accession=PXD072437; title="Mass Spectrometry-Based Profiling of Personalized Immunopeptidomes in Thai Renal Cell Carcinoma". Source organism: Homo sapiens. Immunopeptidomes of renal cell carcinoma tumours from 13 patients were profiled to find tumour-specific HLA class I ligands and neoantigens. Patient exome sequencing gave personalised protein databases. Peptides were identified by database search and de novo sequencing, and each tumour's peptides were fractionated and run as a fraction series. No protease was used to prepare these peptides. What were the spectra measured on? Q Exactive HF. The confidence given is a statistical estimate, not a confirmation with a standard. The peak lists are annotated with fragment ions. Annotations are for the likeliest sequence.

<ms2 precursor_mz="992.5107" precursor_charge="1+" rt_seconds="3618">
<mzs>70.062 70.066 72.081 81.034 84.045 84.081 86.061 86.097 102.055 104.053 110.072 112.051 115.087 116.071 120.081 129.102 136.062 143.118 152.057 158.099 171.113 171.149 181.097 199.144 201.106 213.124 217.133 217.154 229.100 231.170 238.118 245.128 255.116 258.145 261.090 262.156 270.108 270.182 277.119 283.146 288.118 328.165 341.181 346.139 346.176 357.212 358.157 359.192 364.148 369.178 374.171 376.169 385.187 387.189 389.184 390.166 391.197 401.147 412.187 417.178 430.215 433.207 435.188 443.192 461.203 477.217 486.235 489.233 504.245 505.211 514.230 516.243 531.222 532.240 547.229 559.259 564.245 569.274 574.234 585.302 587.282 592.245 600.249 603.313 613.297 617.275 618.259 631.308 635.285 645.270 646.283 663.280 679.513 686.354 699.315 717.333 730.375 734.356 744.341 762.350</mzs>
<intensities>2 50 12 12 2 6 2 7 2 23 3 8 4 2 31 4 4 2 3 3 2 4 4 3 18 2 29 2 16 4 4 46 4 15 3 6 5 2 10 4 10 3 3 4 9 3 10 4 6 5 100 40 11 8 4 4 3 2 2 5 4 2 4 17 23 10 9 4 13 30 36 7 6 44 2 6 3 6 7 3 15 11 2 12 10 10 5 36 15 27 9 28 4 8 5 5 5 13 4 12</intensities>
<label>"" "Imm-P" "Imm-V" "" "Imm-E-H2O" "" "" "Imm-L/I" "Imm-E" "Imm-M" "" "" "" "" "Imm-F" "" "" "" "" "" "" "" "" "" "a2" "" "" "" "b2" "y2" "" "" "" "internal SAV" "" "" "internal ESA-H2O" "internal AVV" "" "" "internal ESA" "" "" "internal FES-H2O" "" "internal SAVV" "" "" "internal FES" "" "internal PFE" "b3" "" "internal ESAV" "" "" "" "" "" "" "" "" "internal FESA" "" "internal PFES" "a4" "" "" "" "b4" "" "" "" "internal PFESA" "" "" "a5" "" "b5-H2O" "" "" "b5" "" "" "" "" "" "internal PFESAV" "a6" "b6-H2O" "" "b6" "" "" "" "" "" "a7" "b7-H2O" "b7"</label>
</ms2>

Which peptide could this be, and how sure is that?
MPFESAVVI
Confidence in the match: near certain
Close rivals: none

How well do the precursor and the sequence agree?
m/z (calc) = 992.5121; error = -1.4 ppm.

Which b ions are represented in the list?
b2, b3, b4, b5, b6 and b7.